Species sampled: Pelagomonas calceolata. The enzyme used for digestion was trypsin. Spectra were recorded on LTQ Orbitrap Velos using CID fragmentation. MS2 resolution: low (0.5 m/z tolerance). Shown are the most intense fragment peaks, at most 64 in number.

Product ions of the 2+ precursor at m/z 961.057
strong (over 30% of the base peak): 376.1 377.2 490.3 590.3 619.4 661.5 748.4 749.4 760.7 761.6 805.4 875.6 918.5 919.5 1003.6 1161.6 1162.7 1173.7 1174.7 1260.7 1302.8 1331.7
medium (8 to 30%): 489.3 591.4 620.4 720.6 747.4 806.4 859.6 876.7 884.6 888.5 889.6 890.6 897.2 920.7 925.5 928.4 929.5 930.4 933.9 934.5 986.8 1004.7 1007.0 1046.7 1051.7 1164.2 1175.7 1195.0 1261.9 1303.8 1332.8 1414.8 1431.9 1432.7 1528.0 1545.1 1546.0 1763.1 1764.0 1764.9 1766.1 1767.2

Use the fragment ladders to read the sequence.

The neutral mass is 1920.099 Da for the 2+ precursor at m/z 961.057.

y ladder, starting at 19.018 for water plus a proton, read from the C-terminus:
y1 376.1: +357.1 = K(+229.16)
y2 489.3: +113.2 = L/I
y3 590.3: +101.0 = T
y4 661.5: +71.2 = A
y5 760.7: +99.2 = V
y6 875.6: +114.9 = D
y7 1003.6: +128.0 = Q
y9 1173.7: +170.1 = a mass that would fit A + V, or G + L/I
y10 1302.8: +129.1 = E
y11 1431.9: +129.1 = E
Going from the last y ion to the whole peptide (MH+): 489.2 = a mass that would fit E + M, or F + L/I, or L/I + M(+15.99), or P + Y, after taking off the terminal +229.16

b-ion ladder, read starting at the N-terminus, from a single proton (1.007):
b2 490.3: +489.3 = a mass that would fit E + M, or F + L/I, or L/I + M(+15.99), or P + Y, after taking off the terminal +229.16
b3 619.4: +129.1 = E
b4 748.4: +129.0 = E
b5 805.4: +57.0 = G
b6 918.5: +113.1 = L/I
b7 1046.7: +128.2 = Q
b8 1161.6: +114.9 = D
b9 1260.7: +99.1 = V
b10 1331.7: +71.0 = A
What is left from the last b ion to MH+ less water: 571.4 = residues not identified by this step

These steps get as far as [489.3]EEGLQDVATLK(tmt), leaving the gaps open. Mass does not tell L from I, so L stands for either.

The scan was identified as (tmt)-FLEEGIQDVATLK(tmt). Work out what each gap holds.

The gap of 489.3 is (tmt)-FL, calculated 489.315.
The whole peptide comes to 1920.097 Da, against 1920.099 measured.

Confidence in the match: 99%
Peaks accounted for:
| m/z | ion |
|---|---|
| 376.1 | y1 |
| 489.3 | y2 |
| 590.3 | y3 |
| 661.5 | y4 |
| 760.7 | y5 |
| 875.6 | y6 |
| 1003.6 | y7 |
| 1173.7 | y9 |
| 1302.8 | y10 |
| 1431.9 | y11 |
| 490.3 | b2 |
| 619.4 | b3 |
| 748.4 | b4 |
| 805.4 | b5 |
| 918.5 | b6 |
| 1046.7 | b7 |
| 1161.6 | b8 |
| 1260.7 | b9 |
| 1331.7 | b10 |
| 1414.8 | b11-18 or y11-17 |
| 620.4 | b3 iso1 |
| 761.6 | y5 iso1 |
| 806.4 | b5 iso1 |
| 919.5 | b6 iso1 |
| 1004.7 | y7 iso1 |
| 1162.7 | b8 iso1 |
| 1174.7 | y9 iso1 |
| 1261.9 | b9 iso1 |
| 1303.8 | y10 iso1 |
| 1332.8 | b10 iso1 |